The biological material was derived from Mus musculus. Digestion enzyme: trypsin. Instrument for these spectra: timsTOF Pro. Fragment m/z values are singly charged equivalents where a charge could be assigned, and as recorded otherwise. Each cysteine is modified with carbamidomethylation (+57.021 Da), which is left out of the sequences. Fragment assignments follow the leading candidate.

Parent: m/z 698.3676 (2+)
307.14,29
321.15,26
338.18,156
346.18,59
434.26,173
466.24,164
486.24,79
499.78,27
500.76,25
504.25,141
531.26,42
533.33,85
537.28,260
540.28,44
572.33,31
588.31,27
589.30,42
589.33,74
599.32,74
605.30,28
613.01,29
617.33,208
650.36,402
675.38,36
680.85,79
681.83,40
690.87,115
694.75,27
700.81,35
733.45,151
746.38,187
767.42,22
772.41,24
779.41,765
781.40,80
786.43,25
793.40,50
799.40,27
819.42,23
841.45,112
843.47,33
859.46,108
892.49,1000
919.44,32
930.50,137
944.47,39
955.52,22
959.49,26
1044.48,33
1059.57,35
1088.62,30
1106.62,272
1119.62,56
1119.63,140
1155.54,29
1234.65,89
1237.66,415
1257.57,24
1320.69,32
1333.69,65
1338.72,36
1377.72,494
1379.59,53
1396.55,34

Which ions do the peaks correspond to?
338.18 y2+, 466.24 y3+, 537.28 y4+, 650.36 y5+, 779.41 y6+, 892.49 y7+, 1106.62 y8+, 1237.66 y9+, 1338.72 y10+, 504.25 b4+, 617.33 b5+, 746.38 b6+, 859.46 b7+, 930.50 b8+, 1088.62 y8-H2O+, 1320.69 y10-H2O+, 486.24 b4-H2O+, 599.32 b5-H2O+, 841.45 b7-H2O+, 346.18 internal MK[hydroxyisobutyryl], 588.31 internal MK[hydroxyisobutyryl]LE

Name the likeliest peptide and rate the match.
GTMK[hydroxyisobutyryl]LELAQYR
Certainty: good

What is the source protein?
ATP synthase F(1) complex subunit alpha, mitochondrial (Atp5f1a, Q03265), residues 431 to 441.